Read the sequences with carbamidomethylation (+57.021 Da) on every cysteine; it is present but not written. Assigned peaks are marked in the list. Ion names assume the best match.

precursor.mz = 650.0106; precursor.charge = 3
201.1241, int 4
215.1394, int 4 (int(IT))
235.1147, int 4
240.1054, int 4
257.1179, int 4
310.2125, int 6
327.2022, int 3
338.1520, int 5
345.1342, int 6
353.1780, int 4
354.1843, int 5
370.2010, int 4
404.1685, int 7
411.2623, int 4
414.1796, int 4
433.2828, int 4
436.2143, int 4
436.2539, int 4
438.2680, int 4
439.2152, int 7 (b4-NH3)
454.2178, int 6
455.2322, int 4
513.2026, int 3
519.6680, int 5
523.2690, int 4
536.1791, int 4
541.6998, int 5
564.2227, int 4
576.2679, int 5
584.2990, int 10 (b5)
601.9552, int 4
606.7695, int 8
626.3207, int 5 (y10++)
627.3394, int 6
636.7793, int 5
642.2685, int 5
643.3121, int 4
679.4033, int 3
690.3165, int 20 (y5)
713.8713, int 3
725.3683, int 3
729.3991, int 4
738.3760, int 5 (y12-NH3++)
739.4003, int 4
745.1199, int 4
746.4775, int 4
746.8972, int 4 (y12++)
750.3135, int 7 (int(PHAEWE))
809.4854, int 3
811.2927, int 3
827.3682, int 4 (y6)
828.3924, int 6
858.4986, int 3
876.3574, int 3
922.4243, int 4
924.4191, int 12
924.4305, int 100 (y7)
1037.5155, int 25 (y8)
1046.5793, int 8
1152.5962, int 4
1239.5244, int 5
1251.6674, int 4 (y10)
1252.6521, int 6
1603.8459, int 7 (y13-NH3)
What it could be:
* VDLQQITIIPHAEWER, probable
Modified residues: none | Chemical formula: C88H138N24O26 | Explained intensity: 46% | Protein: Cilia- and flagella- associated protein 210 (Cfap210, A0JLY1) | Organism: Mus musculus | Precursor neutral mass: 1947.010 Da

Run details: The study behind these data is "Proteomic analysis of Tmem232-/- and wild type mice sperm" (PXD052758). Sample species: Mus musculus. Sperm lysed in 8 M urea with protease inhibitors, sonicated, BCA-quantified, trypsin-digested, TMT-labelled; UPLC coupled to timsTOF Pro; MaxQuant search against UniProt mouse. Experimental condition: material: sperm from caudal epididymis; time: 8 weeks old; multiplexed genotypes: Tmem232 knockout and wild type. Peptides were generated by digestion with trypsin. Recorded on timsTOF Pro. Charge deconvolution was applied to those fragments whose charge was readable.